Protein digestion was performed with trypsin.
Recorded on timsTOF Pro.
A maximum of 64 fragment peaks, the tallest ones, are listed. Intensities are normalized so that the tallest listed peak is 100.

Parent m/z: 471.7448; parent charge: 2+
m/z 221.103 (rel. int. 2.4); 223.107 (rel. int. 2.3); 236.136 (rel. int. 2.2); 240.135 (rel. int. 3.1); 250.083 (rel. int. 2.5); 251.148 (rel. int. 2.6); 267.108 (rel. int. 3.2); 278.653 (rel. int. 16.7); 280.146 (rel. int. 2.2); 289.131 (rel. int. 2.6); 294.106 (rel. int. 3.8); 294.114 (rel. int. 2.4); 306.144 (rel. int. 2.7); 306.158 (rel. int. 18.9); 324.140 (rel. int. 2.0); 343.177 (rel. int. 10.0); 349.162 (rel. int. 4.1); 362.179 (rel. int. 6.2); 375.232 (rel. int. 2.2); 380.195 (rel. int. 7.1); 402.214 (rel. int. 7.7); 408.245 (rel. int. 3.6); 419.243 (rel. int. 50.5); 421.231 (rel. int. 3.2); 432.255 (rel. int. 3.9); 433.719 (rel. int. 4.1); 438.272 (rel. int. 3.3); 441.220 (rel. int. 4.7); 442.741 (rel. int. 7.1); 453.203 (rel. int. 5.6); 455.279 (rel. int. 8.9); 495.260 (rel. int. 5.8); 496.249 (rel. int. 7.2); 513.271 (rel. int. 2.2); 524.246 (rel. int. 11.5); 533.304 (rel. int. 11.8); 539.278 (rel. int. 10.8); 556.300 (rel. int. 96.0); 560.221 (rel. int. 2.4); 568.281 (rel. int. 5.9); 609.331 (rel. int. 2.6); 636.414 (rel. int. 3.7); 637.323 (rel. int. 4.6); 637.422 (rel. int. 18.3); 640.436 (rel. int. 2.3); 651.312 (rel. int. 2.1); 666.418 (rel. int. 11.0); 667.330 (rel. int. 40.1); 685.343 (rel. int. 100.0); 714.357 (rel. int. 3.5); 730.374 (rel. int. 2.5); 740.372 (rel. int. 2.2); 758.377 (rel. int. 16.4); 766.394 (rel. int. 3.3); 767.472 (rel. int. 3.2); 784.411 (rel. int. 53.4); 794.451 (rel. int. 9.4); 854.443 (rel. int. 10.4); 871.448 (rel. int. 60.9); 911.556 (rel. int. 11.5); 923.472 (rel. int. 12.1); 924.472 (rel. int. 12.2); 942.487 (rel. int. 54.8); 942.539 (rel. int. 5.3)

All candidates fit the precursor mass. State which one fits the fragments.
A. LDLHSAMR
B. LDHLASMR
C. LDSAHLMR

Answer: C, LDSAHLMR. Matched b and y ions by option: 4 for A, 4 for B and 7 for C.

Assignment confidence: high, 85%
Fragment annotation:
306.158	y2
419.243	y3
556.300	y4
278.653	y4^2
714.357	y6
524.246	b5
637.323	b6
289.131	y2-NH3
402.214	y3-NH3
539.278	y4-NH3
496.249	a5
609.331	a6